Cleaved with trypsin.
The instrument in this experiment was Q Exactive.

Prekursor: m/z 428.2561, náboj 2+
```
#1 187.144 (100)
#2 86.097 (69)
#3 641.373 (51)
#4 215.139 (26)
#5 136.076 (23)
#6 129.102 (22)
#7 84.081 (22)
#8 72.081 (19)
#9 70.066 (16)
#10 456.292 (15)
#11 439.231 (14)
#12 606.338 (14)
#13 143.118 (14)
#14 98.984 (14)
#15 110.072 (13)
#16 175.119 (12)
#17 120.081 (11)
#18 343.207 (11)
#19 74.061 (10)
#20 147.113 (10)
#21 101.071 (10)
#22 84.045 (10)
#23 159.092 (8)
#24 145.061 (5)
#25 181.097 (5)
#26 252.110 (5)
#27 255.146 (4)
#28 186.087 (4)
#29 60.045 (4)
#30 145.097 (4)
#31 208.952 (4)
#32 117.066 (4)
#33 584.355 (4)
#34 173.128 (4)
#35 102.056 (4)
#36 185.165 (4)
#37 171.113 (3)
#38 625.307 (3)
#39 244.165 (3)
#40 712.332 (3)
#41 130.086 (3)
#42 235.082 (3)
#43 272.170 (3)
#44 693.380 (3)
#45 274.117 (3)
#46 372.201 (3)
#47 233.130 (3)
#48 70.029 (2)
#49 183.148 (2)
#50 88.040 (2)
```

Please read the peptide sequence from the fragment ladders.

Taking the precursor at m/z 428.2561 with its charge of 2+, we get a neutral mass of 854.498 Da.

Here is the y series, read from the C-terminus and starting from water plus a proton (19.018):
y1 175.119: +156.101 = R
y2 272.170: +97.051 = P
y3 343.207: +71.037 = A
y4 456.292: +113.085 = L/I
y5 584.355: +128.063 = Q
y6 641.373: +57.018 = G
Last y ion to MH+: 214.13 = a gap that could be L/I + T

From these steps alone: [gap 214.13]GQLAPR. Leu and Ile weigh the same, so both are written L.

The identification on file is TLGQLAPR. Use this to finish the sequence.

TL weighs 214.132, for the gap of 214.13.
The whole peptide comes to 854.497 Da, against 854.498 measured.

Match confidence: almost certain
Explained peaks:
  187.144 a2
  86.097 imm L/I
  641.373 y6
  215.139 b2
  70.066 imm P
  456.292 y4
  143.118 LG-CO internal
  175.119 y1
  343.207 y3
  74.061 a1
  101.071 imm Q
  84.045 imm Q-NH3
  255.146 y2-NH3
  186.087 GQ internal
  584.355 y5
  171.113 LG internal
  244.165 a3
  272.170 y2